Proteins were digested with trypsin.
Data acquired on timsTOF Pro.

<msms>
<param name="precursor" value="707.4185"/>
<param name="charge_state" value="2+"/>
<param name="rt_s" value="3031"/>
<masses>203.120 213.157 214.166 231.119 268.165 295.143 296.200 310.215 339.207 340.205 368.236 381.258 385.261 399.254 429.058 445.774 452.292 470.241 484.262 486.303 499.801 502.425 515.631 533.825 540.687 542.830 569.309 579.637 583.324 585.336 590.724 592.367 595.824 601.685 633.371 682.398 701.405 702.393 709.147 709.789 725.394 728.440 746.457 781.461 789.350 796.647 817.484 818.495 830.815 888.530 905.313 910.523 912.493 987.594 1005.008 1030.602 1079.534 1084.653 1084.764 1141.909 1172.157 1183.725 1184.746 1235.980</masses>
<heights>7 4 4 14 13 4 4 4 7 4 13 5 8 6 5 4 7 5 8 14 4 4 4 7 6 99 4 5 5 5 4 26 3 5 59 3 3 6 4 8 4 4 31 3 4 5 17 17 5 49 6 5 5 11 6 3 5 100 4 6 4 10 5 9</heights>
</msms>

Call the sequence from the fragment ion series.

Precursor: m/z 707.4185; charge: 2+; neutral mass: 1412.822 Da.

Beginning at water plus a proton (19.018), read the y ions from the C-terminus:
y ion 385.261: +366.243 = a stretch that the mass alone does not identify
y ion 486.303: +101.042 = T
y ion 633.371: +147.068 = F
y ion 746.457: +113.086 = L/I
y ion 817.484: +71.027 = A
y ion 888.530: +71.046 = A
y ion 987.594: +99.064 = V
y ion 1084.653: +97.059 = P
y ion 1183.725: +99.072 = V
Gap from the last y ion to MH+: 230.10 = a gap (could be E + T, or M + V, in either order)

Reading the b ions from the N-terminus, with a proton (1.007) as the start:
b2 231.119: +230.112 = a gap (could be M + V, in either order)
b ion 781.461: +550.342 = a stretch that the mass alone does not identify

Result: [230.112]VPVAALFT[366.243], incomplete where a mass is shown. Mass does not tell L from I, so L stands for either.

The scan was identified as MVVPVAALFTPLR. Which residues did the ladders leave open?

230.112: MV, 230.109 by calculation
366.243: PLR, 366.238 by calculation
Total: 1412.821 Da calculated, 1412.822 Da from the precursor.

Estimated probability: 99%
Peak labels:
- y10, 1084.653
- y10++, 542.830
- y5, 633.371
- y8, 888.530
- y6, 746.457
- y11++, 592.367
- y7, 817.484
- b2, 231.119
- y4, 486.303
- internal-PVA, 268.165
- y3-NH3, 368.236
- y9, 987.594
- y11, 1183.725
- y3, 385.261
- a2, 203.120
- y10-H2O++, 533.825
- b9-H2O, 910.523
- y6-H2O, 728.440
- internal-VVP, 296.200
- b8, 781.461